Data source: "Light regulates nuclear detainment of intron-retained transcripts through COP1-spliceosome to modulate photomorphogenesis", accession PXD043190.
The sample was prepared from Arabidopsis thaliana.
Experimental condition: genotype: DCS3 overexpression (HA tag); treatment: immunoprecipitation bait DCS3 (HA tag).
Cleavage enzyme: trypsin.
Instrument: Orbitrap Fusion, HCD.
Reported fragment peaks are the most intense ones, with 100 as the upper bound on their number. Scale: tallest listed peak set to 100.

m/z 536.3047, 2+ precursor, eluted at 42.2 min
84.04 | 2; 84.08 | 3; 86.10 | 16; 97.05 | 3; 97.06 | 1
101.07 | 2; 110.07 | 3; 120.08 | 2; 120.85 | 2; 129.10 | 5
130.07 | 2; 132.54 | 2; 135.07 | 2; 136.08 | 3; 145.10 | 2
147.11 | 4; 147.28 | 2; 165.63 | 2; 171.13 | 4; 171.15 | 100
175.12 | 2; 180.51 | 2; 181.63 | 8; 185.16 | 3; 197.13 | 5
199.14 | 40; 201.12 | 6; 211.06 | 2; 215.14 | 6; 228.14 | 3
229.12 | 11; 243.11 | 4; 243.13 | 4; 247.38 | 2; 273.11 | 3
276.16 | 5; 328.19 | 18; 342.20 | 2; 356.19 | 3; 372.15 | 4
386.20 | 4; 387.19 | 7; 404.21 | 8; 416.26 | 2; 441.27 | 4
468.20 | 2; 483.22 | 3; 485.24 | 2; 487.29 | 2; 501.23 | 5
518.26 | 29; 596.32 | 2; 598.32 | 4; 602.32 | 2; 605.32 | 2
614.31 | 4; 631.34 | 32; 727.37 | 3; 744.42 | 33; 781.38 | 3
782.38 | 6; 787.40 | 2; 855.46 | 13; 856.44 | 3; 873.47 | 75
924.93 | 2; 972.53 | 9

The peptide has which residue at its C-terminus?
K (lysine).

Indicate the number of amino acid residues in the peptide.
A total of 9 residues.

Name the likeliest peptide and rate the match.
VVEILNQEK
Estimated probability: 99%

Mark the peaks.
147.11 y1, 276.16 y2, 404.21 y3, 518.26 y4, 631.34 y5, 744.42 y6, 873.47 y7, 972.53 y8, 199.14 b2, 328.19 b3, 441.27 b4, 129.10 y1-H2O, 386.20 y3-H2O, 387.19 y3-NH3, 501.23 y4-NH3, 614.31 y5-NH3, 855.46 y7-H2O, 856.44 y7-NH3, 171.15 a2, 201.12 VE-CO internal, 215.14 EI-CO internal, 228.14 LN internal, 229.12 VE internal, 243.11 NQ internal, 243.13 EI internal, 356.19 LNQ internal, 372.15 NQE internal, 485.24 LNQE internal, 84.04 imm(E-H2O), 84.08 imm(K-NH3), 86.10 imm(L/I), 101.07 imm(Q)

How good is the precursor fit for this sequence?
The calculated m/z is 536.3059, so the error is -2.2 ppm.

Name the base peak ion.
At m/z 171.15 the ion is a2, which denotes the first 2 residues (VV), charge 1+, minus CO.

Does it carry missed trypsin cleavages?
Count: 0.

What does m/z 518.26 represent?
The peak at m/z 518.26 is y4: the last 4 residues (NQEK), charge 1+.